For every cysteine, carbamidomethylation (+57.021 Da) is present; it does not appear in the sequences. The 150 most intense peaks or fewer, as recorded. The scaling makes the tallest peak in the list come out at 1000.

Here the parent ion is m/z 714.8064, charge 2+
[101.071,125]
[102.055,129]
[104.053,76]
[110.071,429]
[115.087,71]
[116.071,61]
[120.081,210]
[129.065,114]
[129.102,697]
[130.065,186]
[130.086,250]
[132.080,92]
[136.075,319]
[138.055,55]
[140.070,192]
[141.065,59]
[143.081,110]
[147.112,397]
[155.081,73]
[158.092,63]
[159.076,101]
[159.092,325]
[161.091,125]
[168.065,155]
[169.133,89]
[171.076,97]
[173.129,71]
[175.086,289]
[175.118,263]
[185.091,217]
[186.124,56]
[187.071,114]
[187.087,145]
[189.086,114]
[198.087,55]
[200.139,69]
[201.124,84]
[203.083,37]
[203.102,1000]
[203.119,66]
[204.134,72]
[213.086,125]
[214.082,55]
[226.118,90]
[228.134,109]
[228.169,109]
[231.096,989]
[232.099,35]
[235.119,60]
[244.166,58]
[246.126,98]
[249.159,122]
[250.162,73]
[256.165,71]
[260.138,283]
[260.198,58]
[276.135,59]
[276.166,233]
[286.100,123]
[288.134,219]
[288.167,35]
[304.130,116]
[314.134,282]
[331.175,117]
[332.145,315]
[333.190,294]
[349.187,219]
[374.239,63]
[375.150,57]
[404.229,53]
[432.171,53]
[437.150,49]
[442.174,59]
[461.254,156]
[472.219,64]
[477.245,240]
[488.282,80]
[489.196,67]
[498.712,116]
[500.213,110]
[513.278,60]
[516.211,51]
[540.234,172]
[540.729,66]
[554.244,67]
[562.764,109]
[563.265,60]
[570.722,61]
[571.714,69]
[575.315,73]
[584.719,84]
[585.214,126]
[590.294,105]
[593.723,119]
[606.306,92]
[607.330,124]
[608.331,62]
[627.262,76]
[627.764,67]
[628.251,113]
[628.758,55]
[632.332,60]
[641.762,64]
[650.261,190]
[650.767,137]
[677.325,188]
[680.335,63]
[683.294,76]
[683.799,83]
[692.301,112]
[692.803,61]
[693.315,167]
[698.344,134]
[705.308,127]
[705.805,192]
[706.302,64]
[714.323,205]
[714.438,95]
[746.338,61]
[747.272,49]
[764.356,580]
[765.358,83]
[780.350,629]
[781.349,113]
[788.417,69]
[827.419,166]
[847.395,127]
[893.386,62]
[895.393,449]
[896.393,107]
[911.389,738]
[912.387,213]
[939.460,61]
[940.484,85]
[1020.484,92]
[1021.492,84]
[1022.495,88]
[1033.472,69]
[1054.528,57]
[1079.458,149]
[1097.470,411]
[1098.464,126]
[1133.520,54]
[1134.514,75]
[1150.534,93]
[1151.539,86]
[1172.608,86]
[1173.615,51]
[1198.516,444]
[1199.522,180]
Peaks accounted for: 147.112 [y1 +K], 333.190 [y2 +W], 404.229 [y3 +A], 461.254 [y4 +G], 590.294 [y5 +E], 677.325 [y6 +S], 764.356 [y7 +S], 911.389 [y8 +M(ox)], 1097.470 [y9 +W], 1198.516 [y10 +T], 231.096 [b2 +TE], 332.145 [b3 +T], 129.102 [y1-H2O], 130.086 [y1-NH3], 746.338 [y7-H2O], 847.395 [y8-CH4SO], 893.386 [y8-H2O], 1033.472 [y9-CH4SO], 1079.458 [y9-H2O], 540.234 [y9-H2O²⁺], 1134.514 [y10-CH4SO], 213.086 [b2-H2O], 314.134 [b3-H2O], 500.213 [b4-H2O], 203.102 [a2], 705.805 [precursor-H2O²⁺], 102.055 [imm. E], 104.053 [imm. M], 159.092 [imm. W], 232.099 [b2 M+1], 706.302 [precursor-H2O²⁺ M+1], 765.358 [y7 M+1], 912.387 [y8 M+1], 1098.464 [y9 M+1], 1199.522 [y10 M+1]
Suggested sequence: TETWM(ox)SSEGAWK
Confidence in the match: 95%
Theoretical neutral mass: 1427.6027 Da | Backbone bonds with an ion: 10 of 11 | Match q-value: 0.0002 | Neutral mass: 1427.598 Da | Stretches of unproven order: T1-E2

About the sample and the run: Species listed for the study: Aedes aegypti and Dengue virus. Proteins were cut into peptides with trypsin.